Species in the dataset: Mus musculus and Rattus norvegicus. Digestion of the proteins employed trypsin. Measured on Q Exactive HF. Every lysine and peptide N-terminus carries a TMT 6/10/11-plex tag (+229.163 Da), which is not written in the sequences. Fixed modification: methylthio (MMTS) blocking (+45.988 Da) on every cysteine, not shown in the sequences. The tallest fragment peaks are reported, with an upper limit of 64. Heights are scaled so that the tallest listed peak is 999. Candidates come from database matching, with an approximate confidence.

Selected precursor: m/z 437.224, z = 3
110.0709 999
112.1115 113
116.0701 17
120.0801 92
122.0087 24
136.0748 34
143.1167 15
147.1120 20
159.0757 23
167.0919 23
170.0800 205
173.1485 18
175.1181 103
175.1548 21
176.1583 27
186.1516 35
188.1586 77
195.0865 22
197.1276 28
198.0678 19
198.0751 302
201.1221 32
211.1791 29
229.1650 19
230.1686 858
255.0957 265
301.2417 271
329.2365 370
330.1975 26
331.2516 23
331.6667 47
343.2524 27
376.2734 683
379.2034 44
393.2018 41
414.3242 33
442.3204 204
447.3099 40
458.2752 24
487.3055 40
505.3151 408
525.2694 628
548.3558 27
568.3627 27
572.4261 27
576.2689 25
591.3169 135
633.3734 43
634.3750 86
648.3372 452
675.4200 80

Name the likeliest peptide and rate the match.
VICGHCK
Estimated confidence: firm
Close rivals: none close

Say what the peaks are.
Imm-H at 110.0709 | internal-GH-CO at 167.0919 | internal-GH at 195.0865 | tag ion at 230.1686 | a1 at 301.2417 | b1 at 329.2365 | y3^2+ at 331.6667 | y1 at 376.2734 | b5^2+ at 393.2018 | a2 at 414.3242 | b2 at 442.3204 | y2 at 525.2694 | b3 at 591.3169 | b4 at 648.3372

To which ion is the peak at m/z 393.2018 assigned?
At m/z 393.2018: b5^2+, corresponding to the first 5 residues (VICGH), charge 2+.

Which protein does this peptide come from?
Type 1 phosphatidylinositol 4,5-bisphosphate 4-phosphatase (Pip4p1, Q3TWL2, Mus musculus), residues 179 to 185 (not unique: other genes encoding it, 1).